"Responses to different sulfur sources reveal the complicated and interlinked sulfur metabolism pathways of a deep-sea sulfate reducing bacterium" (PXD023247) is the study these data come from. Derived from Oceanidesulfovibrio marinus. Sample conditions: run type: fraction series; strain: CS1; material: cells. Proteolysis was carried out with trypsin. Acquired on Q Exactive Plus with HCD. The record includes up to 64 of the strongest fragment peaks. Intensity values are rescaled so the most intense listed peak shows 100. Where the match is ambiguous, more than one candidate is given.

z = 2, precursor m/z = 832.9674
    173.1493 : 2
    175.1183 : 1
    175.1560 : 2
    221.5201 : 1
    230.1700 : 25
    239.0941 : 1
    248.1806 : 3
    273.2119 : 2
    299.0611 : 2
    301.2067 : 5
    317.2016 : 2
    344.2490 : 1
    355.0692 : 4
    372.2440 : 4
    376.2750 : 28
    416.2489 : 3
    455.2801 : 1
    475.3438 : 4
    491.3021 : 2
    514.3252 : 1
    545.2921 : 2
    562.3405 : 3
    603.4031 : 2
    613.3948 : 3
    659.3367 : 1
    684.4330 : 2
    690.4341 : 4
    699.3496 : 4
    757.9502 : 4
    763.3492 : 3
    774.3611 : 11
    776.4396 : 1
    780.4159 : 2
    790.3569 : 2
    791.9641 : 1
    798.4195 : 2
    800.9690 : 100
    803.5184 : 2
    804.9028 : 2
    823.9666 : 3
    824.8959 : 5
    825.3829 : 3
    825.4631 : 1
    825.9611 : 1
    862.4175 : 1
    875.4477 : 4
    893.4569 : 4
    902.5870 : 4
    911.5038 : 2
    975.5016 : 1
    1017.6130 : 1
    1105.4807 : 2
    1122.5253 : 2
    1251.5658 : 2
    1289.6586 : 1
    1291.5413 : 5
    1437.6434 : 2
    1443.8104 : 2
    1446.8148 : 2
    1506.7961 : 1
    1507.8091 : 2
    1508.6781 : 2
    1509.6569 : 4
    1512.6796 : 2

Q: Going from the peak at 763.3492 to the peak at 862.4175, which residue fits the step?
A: The peaks are 99.0683 apart, matching valine (V) with residue mass 99.0684.

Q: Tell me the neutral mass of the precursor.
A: The calculation (m/z − 1.00728) × 2 returns 1663.920 Da.

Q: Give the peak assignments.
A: 800.9690 -> precursor-CH4SO^2, 376.2750 -> y1, 230.1700 -> tag ion, 301.2067 -> b1, 902.5870 -> y6, 690.4341 -> y4, 699.3496 -> b5-CH4SO, 372.2440 -> b2, 475.3438 -> y2, 763.3492 -> b5, 823.9666 -> precursor-H2O^2, 603.4031 -> y3, 803.5184 -> y5, 273.2119 -> a1, 798.4195 -> b6-CH4SO, 911.5038 -> b7-CH4SO, 975.5016 -> b7, 455.2801 -> b3-CH4SO, 1017.6130 -> y7, 1289.6586 -> b10, 344.2490 -> a2, 862.4175 -> b6

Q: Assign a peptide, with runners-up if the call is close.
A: [+229.1629]-AAM[+15.9949]EDVLSQVK[+229.1629]
Estimated confidence: firm, 99%

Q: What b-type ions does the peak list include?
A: b1, b2, b5, b6, b7 and b10.

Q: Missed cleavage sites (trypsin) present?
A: No missed cleavages.

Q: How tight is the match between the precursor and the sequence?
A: The mass error is -1.1 ppm, as the calculated m/z is 832.9683.